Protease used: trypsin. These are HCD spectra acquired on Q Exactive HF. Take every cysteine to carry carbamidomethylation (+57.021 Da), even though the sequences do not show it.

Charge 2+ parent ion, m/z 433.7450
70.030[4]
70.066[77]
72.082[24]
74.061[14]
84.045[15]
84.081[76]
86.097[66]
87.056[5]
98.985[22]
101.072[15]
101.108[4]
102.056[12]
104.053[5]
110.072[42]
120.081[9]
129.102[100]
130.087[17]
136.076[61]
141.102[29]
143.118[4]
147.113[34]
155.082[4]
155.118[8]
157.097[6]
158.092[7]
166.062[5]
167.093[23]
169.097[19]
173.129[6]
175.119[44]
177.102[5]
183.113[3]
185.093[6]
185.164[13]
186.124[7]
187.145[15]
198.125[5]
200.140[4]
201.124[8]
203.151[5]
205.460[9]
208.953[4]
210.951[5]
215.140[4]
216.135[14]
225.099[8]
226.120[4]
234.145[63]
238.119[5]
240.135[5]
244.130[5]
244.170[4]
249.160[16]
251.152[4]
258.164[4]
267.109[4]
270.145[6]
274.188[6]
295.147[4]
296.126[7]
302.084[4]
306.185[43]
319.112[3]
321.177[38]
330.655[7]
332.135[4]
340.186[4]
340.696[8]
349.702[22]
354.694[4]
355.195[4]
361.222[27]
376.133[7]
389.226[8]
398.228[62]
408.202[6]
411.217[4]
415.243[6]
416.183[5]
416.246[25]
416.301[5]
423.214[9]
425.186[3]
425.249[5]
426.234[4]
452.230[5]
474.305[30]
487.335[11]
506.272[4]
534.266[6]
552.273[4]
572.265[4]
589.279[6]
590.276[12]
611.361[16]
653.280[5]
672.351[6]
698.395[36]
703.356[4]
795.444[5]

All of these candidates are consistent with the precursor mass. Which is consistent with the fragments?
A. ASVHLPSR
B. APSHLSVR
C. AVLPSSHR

B, peptide APSHLSVR.

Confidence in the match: high, 99%
Marked peaks:
ion	m/z
y1 +R	175.119
y2 +V	274.188
y3 +S	361.222
y4 +L	474.305
y5 +H	611.361
y5²⁺	306.185
y6 +S	698.395
y6²⁺	349.702
y7 +P	795.444
y7²⁺	398.228
b2 +AP	169.097
b5 +SHL	506.272
y1-NH3	158.092
y6-H2O²⁺	340.696
y7-H2O²⁺	389.226
b3-H2O	238.119
a2	141.102
imm(P)	70.066
imm(V)	72.082
imm(L/I)	86.097
imm(H)	110.072